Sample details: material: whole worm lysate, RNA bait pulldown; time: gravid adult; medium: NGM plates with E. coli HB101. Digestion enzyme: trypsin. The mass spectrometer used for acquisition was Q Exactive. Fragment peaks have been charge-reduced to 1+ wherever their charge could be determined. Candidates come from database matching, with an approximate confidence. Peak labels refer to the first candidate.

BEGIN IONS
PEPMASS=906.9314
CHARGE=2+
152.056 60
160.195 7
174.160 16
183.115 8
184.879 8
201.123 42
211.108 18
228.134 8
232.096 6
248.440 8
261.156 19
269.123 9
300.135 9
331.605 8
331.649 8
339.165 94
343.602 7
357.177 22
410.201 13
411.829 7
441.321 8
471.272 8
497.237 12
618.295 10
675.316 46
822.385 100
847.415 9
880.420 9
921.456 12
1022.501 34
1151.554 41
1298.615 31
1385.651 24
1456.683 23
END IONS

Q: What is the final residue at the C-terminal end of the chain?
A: Lysine, symbol K.

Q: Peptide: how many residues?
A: 16 amino acid residues.

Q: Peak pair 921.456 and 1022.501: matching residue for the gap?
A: Gap 101.045: threonine (T), residue mass 101.048.

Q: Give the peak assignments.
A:
261.156	y2
618.295	y5
675.316	y6
822.385	y7
921.456	y8
1022.501	y9
1151.554	y10
1298.615	y11
1385.651	y12
1456.683	y13
357.177	b3
211.108	b2-H2O
339.165	b3-H2O
410.201	b4-H2O
497.237	b5-H2O
201.123	a2
228.134	internal-VQ

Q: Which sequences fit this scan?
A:
- EVQASFETVFGGNWNK	high

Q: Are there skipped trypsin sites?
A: It has none.

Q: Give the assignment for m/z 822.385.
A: m/z 822.385 is identified as y7, representing the last 7 residues (FGGNWNK), charge 1+.

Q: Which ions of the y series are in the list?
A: y2, y5, y6, y7, y8, y9, y10, y11, y12 and y13.

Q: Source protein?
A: Vitellogenin-3 (vit-3, Q9N4J2), residues 684 to 699 (other genes whose proteins hold it: 2).